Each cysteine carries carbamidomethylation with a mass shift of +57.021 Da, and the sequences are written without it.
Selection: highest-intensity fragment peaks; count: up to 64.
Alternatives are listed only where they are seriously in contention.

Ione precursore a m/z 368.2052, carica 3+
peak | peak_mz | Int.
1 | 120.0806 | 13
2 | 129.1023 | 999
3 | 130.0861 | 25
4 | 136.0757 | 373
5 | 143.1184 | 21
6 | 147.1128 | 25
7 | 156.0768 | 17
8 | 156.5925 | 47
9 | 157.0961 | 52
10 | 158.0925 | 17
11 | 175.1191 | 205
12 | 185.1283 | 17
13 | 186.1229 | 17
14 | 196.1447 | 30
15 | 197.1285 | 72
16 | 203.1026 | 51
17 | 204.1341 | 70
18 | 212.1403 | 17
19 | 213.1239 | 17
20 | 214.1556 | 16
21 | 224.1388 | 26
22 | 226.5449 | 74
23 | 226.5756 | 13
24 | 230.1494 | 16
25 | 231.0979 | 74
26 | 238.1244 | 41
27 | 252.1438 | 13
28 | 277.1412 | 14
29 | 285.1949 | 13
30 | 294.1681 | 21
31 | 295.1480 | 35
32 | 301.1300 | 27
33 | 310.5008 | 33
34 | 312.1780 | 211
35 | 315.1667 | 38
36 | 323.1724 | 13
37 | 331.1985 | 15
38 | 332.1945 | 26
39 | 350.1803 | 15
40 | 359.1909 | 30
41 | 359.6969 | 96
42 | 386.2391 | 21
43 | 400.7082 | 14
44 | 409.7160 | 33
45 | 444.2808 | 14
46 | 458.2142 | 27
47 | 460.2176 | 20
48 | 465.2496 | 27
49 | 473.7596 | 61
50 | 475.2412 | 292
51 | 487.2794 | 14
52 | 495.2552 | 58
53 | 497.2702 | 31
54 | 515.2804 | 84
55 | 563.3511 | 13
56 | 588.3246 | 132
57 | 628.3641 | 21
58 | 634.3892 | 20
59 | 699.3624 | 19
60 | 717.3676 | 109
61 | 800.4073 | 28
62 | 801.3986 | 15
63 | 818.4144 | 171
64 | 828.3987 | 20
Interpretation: GVKTEIYHR (confidence 99%)
PTMs: none | Chemical formula: C49H79N15O14 | Monoisotopic mass: 1101.5931 Da | Matched intensity: 79% | Bond coverage: 7 of 8 | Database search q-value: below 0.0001 | Taxon: Fervidobacterium pennivorans | Observed mass: 1101.594 Da | Peptide ends: one end was not made by the enzyme
Ion assignments: 175.1191 [y(1) +R], 312.1780 [y(2) +H], 156.5925 [y(2)++], 475.2412 [y(3) +Y], 238.1244 [y(3)++], 588.3246 [y(4) +I], 717.3676 [y(5) +E], 359.1909 [y(5)++], 818.4144 [y(6) +T], 409.7160 [y(6)++], 473.7596 [y(7)++ +K], 157.0961 [b(2) +GV], 285.1949 [b(3) +K], 386.2391 [b(4) +T], 515.2804 [b(5) +E], 628.3641 [b(6) +I], 158.0925 [y(1)-NH3], 294.1681 [y(2)-H2O], 295.1480 [y(2)-NH3], 458.2142 [y(3)-NH3], 699.3624 [y(5)-H2O], 350.1803 [y(5)-H2O++], 800.4073 [y(6)-H2O], 400.7082 [y(6)-H2O++], 465.2496 [y(7)-NH3++], 497.2702 [b(5)-H2O], 129.1023 [a(2)], 203.1026 [internal-TE-CO], 212.1403 [internal-KT-H2O], 230.1494 [internal-KT], 231.0979 [internal-TE], 301.1300 [internal-YH], 136.0757 [immonium Y]

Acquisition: Organism(s): Fervidobacterium pennivorans DSM 9078. Experimental condition: strain: DSM 9078; genome: CP003260. Proteolytic enzyme: trypsin. Spectrometer: Orbitrap Exploris 480.